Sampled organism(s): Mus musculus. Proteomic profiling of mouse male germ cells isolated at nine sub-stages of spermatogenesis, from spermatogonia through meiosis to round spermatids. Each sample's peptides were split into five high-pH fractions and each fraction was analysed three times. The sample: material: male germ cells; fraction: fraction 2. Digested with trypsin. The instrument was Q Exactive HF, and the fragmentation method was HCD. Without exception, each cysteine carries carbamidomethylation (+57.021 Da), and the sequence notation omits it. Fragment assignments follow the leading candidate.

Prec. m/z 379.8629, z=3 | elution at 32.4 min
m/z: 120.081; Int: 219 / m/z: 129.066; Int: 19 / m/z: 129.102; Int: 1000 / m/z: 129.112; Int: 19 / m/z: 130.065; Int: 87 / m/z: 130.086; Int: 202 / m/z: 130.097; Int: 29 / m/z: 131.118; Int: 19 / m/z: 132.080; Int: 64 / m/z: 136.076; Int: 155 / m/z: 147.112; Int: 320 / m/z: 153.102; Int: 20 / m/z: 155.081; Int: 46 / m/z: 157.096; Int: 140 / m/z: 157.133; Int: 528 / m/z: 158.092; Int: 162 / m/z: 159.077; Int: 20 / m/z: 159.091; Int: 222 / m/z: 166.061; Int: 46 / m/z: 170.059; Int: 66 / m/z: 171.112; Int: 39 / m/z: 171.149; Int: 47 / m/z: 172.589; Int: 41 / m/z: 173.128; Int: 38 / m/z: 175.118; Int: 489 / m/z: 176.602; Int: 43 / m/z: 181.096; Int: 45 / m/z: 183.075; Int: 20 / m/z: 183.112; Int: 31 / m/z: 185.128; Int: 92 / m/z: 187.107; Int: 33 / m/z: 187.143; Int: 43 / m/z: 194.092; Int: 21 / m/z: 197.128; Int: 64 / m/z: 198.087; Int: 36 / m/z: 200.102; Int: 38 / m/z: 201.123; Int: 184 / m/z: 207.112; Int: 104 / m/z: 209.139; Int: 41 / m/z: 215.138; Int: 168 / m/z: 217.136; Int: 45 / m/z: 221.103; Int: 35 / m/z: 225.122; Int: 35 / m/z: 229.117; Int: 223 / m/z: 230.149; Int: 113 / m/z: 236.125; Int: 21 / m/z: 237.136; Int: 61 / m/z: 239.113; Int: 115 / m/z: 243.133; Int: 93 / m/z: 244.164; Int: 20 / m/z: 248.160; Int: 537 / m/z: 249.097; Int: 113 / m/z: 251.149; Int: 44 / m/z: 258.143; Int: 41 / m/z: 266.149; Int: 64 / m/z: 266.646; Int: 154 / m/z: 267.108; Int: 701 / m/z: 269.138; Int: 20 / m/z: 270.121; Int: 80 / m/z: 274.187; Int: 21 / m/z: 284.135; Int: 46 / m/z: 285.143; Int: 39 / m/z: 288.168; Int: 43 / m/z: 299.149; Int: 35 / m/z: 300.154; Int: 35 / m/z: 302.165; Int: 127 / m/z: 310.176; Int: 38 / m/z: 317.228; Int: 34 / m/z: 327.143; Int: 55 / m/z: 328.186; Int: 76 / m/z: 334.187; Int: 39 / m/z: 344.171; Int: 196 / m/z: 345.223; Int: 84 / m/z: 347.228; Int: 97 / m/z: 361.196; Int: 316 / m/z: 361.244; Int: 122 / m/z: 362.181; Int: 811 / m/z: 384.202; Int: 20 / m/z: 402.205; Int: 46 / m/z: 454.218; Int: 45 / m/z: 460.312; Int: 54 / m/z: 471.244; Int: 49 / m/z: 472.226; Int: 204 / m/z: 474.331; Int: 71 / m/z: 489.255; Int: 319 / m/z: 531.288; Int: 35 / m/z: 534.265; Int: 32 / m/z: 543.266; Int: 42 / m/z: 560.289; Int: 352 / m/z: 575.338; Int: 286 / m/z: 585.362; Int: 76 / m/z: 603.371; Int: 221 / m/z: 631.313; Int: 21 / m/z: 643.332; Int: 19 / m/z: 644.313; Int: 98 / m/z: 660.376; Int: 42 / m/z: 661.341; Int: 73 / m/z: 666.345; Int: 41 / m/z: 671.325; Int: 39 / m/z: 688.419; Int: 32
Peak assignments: 362.181 b3-18, 267.108 b2, 175.118 y1, 560.289 y4, 489.255 y3, 361.196 y2, 159.091 Imm-W, 472.226 y3-17, 344.171 y2-17, 158.092 y1-17, 239.113 a2, 249.097 b2-18, 644.313 y5-17, 661.341 y5, 471.244 y3-18, 543.266 y4-17, 172.589 y2-17^2, 631.313 b6-18, 643.332 y5-18, 129.112 Imm-R
Rank 1: HEIPTAQWR (99%)
Mods: none
Elemental formula: C51H76N16O14
Calculated monoisotopic mass: 1136.5727 Da
Precursor mass error: -5.1 ppm
Matched intensity: 37%
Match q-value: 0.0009
Protein match: Trifunctional purine biosynthetic protein adenosine-3 (Gart, Q64737)
Location: 117-125
Neutral mass: 1136.567 Da